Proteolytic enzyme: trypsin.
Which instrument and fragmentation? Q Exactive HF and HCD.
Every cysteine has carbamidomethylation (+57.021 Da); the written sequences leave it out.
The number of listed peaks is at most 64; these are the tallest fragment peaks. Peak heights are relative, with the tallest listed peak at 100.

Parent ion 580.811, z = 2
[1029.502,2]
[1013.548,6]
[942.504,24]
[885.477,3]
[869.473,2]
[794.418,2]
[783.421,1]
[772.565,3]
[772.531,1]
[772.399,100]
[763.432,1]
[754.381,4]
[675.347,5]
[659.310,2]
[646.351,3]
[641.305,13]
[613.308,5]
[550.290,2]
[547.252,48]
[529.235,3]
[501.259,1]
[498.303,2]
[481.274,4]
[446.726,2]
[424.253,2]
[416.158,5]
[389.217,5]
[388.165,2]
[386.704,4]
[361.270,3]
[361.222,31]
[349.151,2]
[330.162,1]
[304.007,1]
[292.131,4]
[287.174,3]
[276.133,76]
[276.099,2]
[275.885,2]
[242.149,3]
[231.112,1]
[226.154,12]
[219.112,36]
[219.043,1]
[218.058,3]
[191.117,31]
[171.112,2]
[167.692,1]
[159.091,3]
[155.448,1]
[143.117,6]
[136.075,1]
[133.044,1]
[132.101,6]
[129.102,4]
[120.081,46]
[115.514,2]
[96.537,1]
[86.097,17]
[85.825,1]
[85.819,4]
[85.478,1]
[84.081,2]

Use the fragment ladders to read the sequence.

Converting the precursor at m/z 580.811 (2+) to neutral mass gives 1159.607 Da.

y series | from C-terminus | start H2O + H+ (19.018):
y1 132.101: +113.083 = L/I
y2 292.131: +160.030 = C(+57.02)
y3 349.151: +57.020 = G
y5 547.252: +198.101 = a gap, perhaps P + T
y6 675.347: +128.095 = K
y7 772.399: +97.052 = P
y8 885.477: +113.078 = L/I
y9 942.504: +57.027 = G
y10 1013.548: +71.044 = A
From: last y ion; to: whole peptide (MH+); difference: 147.07 = F

b series | from N-terminus | start H+ (1.007):
b2 219.112: +218.105 = a gap, perhaps A + F
b3 276.133: +57.021 = G
b4 389.217: +113.084 = L/I

Reading, N- to C-terminus: FAGLPK{198.101}GCL (unresolved stretches are given as masses). Each L may be isoleucine.

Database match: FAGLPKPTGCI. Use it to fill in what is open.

PT accounts for the 198.101 gap (calc. 198.100).
The peptide's calculated mass is 1159.606 Da.

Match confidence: 99%
Peak identities:
772.399 → y7
276.133 → b3
547.252 → y5
120.081 → immonium F
219.112 → b2
191.117 → a2
361.222 → a4
942.504 → y9
86.097 → immonium L/I
641.305 → internal-PKPTGC
226.154 → internal-PK
1013.548 → y10
132.101 → y1
143.117 → internal-GL-CO
416.158 → internal-PTGC
675.347 → y6
389.217 → b4
386.704 → y7 2+
292.131 → y2
754.381 → y7-H2O
481.274 → internal-PKPTG
242.149 → internal-AGL
218.058 → internal-GC
885.477 → y8
84.081 → immonium K-NH3
349.151 → y3
171.112 → internal-GL
424.253 → internal-PKPT
133.044 → immonium C(cam)